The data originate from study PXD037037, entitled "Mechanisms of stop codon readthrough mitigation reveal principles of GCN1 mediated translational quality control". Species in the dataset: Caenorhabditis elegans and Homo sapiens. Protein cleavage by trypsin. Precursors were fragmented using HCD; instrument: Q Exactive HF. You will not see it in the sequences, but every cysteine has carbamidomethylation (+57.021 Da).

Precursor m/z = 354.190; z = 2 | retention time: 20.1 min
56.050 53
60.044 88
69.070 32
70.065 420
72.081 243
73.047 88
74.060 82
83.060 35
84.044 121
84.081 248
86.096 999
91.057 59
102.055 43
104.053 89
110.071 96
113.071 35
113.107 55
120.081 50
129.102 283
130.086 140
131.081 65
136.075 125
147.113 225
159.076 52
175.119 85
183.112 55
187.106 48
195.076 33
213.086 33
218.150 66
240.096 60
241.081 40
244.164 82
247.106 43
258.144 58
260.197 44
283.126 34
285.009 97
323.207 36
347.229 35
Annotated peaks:
86.096 → imm. L/I
129.102 → y1-H2O
84.081 → imm. K-NH3
147.113 → y1
130.086 → y1-NH3
104.053 → imm. M
60.044 → imm. S
131.081 → a2
159.076 → b2
260.197 → y2
347.229 → y3
Proposed peptides:
* ASMASLK, almost certain
Theoretical neutral mass: 706.3684 Da; Cleavages seen: 4 of 6; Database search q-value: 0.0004; Protein: La-related protein 7 (LARP7, Q4G0J3); Residues whose order the peaks leave open: A1-S2, M3-A4